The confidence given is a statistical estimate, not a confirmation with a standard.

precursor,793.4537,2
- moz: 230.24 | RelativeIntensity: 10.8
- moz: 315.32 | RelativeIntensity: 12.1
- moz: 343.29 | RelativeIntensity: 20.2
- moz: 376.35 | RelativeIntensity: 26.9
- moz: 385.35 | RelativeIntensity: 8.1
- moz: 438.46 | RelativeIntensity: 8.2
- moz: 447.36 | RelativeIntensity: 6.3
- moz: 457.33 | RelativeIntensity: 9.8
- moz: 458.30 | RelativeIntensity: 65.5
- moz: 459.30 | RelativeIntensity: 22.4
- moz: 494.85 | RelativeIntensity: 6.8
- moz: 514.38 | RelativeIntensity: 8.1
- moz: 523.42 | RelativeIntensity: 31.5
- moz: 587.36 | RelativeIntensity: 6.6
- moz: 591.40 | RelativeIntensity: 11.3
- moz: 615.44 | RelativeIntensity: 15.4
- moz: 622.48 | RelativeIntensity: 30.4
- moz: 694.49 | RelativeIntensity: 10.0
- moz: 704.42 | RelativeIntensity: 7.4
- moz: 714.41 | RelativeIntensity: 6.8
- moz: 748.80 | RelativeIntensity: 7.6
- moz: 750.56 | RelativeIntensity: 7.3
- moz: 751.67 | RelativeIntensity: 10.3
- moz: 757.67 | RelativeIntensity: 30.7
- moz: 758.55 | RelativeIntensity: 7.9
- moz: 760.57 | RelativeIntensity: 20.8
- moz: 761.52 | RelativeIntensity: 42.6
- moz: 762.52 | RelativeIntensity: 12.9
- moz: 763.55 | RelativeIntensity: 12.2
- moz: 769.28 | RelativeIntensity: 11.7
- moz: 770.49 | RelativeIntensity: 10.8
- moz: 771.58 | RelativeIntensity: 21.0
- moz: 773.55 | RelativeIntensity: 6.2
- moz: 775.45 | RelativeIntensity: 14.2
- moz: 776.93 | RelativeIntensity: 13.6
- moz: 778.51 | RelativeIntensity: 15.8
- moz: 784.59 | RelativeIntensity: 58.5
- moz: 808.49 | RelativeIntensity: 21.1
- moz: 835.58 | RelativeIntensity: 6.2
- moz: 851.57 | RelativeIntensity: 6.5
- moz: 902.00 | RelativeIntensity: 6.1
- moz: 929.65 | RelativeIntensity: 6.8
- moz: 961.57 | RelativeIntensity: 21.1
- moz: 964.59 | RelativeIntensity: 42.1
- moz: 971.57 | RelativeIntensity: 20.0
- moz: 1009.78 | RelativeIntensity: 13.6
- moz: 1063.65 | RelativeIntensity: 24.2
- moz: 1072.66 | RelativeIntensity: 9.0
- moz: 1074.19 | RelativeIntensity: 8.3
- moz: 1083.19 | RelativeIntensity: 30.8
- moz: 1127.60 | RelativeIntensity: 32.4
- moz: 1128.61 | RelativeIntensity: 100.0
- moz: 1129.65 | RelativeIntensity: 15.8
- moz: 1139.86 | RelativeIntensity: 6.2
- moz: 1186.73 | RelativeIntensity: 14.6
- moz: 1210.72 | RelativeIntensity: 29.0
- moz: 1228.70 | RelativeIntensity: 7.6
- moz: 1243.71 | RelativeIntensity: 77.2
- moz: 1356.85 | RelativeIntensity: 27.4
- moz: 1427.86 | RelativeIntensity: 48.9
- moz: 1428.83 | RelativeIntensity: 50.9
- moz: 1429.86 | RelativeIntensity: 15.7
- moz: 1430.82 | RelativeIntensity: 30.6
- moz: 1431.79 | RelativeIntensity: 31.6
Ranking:
1. (tmt)-LGGGTYGEVFK(tmt): almost certain, 99%
Chemical formula: C68[13C]8H118N14[15N]2O20
Calculated monoisotopic mass: 1584.8917 Da
Intensity explained: 40%
Backbone bonds with an ion: 10 of 10
Precursor neutral mass: 1584.893 Da
Matched peaks:
a1	315.32
b1	343.29
y1	376.35
b3	457.33
b4	514.38
y2	523.42
a5	587.36
b5	615.44
y3	622.48
a6	750.56
y4	751.67
b6-H2O	760.57
b6	778.51
p-H2O^2	784.59
y5	808.49
b7	835.58
b8	964.59
y6	971.57
b9	1063.65
y7	1072.66
y8	1129.65
y9	1186.73
b10	1210.72
y10	1243.71

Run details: Sampled organism(s): Homo sapiens. The sample: run type: fraction series; strain: Jurkat; material: cells; health: T-cell acute lymphoblastic leukemia cell line; time: 4 hours; tmt channels: vehicle (DMSO) x3, ALV1 1 µM, ALV2 1 µM; fraction: 21. Digestion enzyme: trypsin. The spectra come from Orbitrap Fusion Lumos, and fragmentation was by CID. MS2 resolution: low (0.5 m/z tolerance).